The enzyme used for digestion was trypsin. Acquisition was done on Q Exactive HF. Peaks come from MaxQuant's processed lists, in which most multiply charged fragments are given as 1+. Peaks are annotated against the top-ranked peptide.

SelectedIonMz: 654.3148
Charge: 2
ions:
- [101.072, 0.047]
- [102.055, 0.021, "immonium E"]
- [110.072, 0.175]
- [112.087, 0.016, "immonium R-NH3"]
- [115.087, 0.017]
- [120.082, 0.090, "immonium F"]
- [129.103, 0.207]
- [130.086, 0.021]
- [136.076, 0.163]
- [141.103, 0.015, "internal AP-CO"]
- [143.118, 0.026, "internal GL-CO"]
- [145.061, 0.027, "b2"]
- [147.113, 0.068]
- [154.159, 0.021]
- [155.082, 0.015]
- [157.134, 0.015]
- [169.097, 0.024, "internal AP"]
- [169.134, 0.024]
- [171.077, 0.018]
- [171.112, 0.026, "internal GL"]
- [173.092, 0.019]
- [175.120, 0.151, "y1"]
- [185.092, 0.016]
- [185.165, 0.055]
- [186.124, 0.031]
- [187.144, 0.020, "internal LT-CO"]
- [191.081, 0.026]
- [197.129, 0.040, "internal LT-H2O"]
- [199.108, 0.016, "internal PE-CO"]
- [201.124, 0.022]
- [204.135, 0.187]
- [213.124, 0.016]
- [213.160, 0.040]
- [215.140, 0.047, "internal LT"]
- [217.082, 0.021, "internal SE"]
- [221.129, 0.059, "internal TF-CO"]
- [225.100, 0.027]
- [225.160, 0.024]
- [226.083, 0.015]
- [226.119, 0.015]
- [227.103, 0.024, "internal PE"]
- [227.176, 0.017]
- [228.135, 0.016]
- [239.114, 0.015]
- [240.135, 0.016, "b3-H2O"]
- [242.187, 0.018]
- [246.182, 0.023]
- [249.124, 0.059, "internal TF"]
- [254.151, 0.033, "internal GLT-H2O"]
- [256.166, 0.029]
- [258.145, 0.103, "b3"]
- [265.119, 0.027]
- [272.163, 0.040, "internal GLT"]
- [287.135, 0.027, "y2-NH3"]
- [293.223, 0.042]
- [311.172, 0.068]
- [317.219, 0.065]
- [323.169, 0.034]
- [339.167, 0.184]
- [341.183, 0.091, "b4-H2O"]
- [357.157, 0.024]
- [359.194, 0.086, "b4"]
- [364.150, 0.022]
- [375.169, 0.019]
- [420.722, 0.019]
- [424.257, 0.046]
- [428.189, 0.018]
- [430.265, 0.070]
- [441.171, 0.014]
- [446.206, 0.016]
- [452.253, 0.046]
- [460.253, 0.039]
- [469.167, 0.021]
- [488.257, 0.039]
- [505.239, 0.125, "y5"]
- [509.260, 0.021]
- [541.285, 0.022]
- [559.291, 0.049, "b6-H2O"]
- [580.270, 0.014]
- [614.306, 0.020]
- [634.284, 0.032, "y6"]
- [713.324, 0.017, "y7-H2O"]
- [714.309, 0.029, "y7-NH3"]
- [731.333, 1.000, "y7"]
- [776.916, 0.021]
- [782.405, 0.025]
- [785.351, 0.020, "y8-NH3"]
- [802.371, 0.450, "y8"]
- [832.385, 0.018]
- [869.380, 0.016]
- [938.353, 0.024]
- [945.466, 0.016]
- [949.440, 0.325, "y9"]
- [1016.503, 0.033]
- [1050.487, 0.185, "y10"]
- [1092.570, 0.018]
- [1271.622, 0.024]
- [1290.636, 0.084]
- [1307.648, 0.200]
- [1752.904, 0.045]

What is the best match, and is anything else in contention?
1. SGLTFAPEGGSER (very strong, 99%)

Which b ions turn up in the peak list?
b2, b3 and b4.

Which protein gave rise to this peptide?
Radical SAM superfamily protein (SRIMR7_27150, A0ABY3Z8I3), residues 375 to 387.

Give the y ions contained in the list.
y1, y5, y6, y7, y8, y9 and y10.